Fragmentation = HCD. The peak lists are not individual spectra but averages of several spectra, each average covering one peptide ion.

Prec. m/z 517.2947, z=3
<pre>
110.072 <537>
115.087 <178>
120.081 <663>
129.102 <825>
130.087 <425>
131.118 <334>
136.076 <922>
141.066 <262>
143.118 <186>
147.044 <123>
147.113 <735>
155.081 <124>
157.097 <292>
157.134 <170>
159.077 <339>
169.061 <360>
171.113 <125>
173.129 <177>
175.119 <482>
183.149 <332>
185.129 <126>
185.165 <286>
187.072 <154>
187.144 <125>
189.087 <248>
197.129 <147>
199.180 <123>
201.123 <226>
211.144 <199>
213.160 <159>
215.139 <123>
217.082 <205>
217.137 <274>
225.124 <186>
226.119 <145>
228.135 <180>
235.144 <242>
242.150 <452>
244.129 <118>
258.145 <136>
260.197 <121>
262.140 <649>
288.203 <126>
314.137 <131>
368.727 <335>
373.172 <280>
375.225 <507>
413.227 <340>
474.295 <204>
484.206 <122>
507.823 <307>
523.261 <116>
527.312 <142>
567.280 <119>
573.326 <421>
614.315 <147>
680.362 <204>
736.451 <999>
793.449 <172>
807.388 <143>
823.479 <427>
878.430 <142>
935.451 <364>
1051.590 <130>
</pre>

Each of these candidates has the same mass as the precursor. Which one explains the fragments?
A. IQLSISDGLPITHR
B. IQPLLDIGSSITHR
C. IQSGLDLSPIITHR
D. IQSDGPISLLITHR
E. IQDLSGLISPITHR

Option: C; peptide: IQSGLDLSPIITHR. Totals of matched b and y ions: 6 for A, 3 for B, 8 for C, 3 for D and 5 for E.

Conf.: 0.99
Peaks accounted for:
736.45	y6
110.07	imm H
175.12	y1
242.15	b2
823.48	y7
413.23	y3
368.73	y6^2+
373.17	int SGLD
225.12	b2-NH3
614.32	b6
258.15	int SGL
1051.59	y9